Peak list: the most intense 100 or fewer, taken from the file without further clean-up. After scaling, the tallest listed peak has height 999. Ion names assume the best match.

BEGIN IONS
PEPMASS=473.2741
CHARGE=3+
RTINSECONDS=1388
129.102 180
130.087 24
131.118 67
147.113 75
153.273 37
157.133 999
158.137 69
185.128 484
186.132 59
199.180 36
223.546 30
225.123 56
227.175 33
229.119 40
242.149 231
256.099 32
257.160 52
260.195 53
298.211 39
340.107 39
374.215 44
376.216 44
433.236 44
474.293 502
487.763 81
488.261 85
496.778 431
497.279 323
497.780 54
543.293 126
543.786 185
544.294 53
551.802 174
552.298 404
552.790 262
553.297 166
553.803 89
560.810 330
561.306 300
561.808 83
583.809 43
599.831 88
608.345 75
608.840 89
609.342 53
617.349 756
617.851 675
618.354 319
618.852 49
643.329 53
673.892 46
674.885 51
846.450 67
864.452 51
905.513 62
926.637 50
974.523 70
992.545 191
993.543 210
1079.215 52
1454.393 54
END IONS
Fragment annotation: 147.113 y1 +K, 376.216 y3 +TQ, 905.513 y8, 992.545 y9 +S, 496.778 y9++, 560.810 y10++ +Q, 617.349 y11++ +L, 673.892 y12++ +L, 185.128 b2 +AL, 298.211 b3 +L, 129.102 y1-H2O, 130.087 y1-NH3, 257.160 y2-H2O, 488.261 y9-NH3++, 551.802 y10-H2O++, 552.298 y10-NH3++, 608.345 y11-H2O++, 608.840 y11-NH3++, 157.133 a2, 199.180 internal LL-CO, 227.175 internal LL, 242.149 internal LQ, 158.137 a2 M+1, 186.132 b2 M+1, 497.279 y9++ M+1, 497.780 y9++ M+2, 561.306 y10++ M+1, 561.808 y10++ M+2, 609.342 y11-NH3++ M+1, 617.851 y11++ M+1, 618.354 y11++ M+2, 618.852 y11++ M+3, 993.543 y9 M+1
Interpretation: ALLQSSASRKTQK [confident]
Chemical formula: C59H108N20O20; Calculated mass: 1416.8049 Da; Precursor mass error: -3.1 ppm; Protein: Proliferation-associated protein 2G4 (PA2G4, Q9UQ80); Organism: Homo sapiens; Residues the ladder does not order: S6-K10, T11-Q12

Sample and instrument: The sample derives from Homo sapiens. Proteins were cut into peptides with trypsin. Fragmentation was carried out by HCD.